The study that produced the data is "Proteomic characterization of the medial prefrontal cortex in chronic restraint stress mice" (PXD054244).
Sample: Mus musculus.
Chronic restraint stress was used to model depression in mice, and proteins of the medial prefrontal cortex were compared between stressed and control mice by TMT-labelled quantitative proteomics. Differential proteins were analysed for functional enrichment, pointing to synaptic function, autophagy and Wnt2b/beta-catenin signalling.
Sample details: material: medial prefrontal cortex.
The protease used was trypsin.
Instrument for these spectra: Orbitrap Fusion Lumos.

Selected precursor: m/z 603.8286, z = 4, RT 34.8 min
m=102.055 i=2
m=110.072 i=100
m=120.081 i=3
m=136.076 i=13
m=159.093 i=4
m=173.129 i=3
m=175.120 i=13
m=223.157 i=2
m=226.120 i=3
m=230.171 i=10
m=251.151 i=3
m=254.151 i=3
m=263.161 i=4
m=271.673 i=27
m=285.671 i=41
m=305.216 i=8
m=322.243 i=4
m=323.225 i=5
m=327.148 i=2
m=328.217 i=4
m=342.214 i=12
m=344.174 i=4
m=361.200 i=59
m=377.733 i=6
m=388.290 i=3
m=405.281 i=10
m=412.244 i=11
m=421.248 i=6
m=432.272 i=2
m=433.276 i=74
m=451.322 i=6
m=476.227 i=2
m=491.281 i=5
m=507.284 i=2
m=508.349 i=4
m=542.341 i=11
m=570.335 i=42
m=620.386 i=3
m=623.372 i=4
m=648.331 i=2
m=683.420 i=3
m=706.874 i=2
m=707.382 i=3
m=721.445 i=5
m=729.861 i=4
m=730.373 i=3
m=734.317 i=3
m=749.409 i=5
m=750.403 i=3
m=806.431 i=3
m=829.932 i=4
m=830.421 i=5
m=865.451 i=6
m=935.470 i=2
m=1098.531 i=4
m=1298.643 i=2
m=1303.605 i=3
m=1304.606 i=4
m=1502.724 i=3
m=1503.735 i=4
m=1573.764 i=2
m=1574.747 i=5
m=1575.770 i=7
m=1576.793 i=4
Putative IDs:
  (tmtpro)-QHLASIYEK(tmtpro)EEDWR 0.99
Mods: a TMTpro tag on the N-terminus and a TMTpro tag on K9 | Elemental formula: C96[13C]14H168N24[15N]4O32 | Theoretical neutral mass: 2411.2731 Da | Explained intensity: 73% | Backbone bonds with an ion: 11 of 13 | Protein: COP9 signalosome complex subunit 4 (Cops4, O88544) | Residues: 108-121 | Protein's organism: Mus musculus | Observed mass: 2411.285 Da | Residues whose order the peaks leave open: E8-K9
Peak labels: 175.120: y1; 361.200: y2; 476.227: y3; 734.317: y5; 648.331: y7²⁺; 729.861: y8²⁺; 829.932: y10²⁺; 865.451: y11²⁺; 433.276: b1; 570.335: b2; 285.671: b2²⁺; 683.420: b3; 342.214: b3²⁺; 377.733: b4²⁺; 421.248: b5²⁺; 344.174: y2-NH3; 412.244: b5-H2O²⁺; 405.281: a1; 542.341: a2; 223.157: int. HL-CO; 251.151: int. HL; 806.431: int. K(tmtpro)EED; 102.055: immonium E; 110.072: immonium H; 136.076: immonium Y; 159.093: immonium W; 305.216: cleaved tag